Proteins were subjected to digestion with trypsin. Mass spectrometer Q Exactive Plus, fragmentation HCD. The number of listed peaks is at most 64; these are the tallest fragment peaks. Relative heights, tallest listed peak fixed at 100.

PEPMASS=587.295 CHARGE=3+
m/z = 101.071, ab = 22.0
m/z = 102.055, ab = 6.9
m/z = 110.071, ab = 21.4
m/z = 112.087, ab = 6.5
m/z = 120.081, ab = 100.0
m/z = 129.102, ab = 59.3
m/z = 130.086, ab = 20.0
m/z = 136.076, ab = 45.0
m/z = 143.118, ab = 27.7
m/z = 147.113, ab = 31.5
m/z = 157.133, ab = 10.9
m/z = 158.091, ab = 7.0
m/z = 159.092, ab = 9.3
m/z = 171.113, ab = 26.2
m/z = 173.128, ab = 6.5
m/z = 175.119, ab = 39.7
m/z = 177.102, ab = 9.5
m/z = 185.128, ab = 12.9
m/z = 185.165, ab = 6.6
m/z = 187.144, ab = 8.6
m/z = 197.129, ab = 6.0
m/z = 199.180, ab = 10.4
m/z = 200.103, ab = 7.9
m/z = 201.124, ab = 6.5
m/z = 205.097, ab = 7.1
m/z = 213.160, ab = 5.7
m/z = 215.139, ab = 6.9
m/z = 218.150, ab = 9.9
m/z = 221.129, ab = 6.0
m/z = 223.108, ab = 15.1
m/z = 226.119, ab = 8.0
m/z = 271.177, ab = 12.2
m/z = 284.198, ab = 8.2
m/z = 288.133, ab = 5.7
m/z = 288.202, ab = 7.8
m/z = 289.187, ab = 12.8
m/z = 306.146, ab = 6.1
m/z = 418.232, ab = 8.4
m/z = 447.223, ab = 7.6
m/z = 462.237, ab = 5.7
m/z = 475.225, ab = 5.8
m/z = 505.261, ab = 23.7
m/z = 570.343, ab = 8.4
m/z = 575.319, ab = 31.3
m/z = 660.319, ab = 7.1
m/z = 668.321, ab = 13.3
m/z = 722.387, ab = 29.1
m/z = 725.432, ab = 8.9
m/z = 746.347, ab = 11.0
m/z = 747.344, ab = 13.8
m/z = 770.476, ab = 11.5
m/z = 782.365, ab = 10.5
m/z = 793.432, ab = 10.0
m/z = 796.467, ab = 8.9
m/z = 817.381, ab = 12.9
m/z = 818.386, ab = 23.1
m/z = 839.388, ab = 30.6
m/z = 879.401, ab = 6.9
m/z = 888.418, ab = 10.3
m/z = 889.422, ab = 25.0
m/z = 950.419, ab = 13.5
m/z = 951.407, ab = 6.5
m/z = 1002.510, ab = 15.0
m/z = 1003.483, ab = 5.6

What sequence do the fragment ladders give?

With a charge of 3+, the precursor at m/z 587.295 amounts to 1758.863 Da as a neutral molecule.

y series, C-terminal residue first, counted from water plus a proton (19.018):
y1 147.113: +128.095 = K
y2 218.150: +71.037 = A
y3 289.187: +71.037 = A
y4 418.232: +129.045 = E
y5 505.261: +87.029 = S
y6 668.321: +163.060 = Y
y7 782.365: +114.044 = N
y8 839.388: +57.023 = G
MH+ exceeds the last y ion by 920.48, corresponding to a gap that this step does not resolve

b series from the N-terminal end, starting value H+ (1.007):
b 462.237: +461.230 = a gap that this step does not resolve
b 575.319: +113.082 = L/I
b 722.387: +147.068 = F

Joining the ladders at b 722.387 and y 839.388: 199.10 = a mass that would fit A + Q

The steps fix (461.230 Da)LF(199.10 Da)GNYSEAAK, where a mass stands for residues that they leave open. Mass does not tell L from I, so L stands for either.

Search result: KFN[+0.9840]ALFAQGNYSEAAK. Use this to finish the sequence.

KFN[+0.9840]A accounts for the 461.230 gap (calc. 461.227).
AQ accounts for the 199.10 gap (calc. 199.096).
Calculated mass 1758.858 Da; observed 1758.863 Da.

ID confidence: 0.95
Peak annotations: 101.071 Q immonium, 102.055 E immonium, 120.081 F immonium, 129.102 y1-H2O+, 130.086 y1-NH3+, 136.076 Y immonium, 147.113 y1+, 157.133 internal AL-CO, 185.128 internal AL, 200.103 internal AQ, 201.124 y2-NH3+, 218.150 y2+, 223.108 b4-NH3++, 271.177 y3-H2O+, 289.187 y3+, 418.232 y4+, 447.223 internal FN[+0.9840]AL, 462.237 b4+, 475.225 y9-H2O++, 505.261 y5+, 575.319 b5+, 668.321 y6+, 722.387 b6+, 782.365 y7+, 839.388 y8+, 950.419 y9-NH3+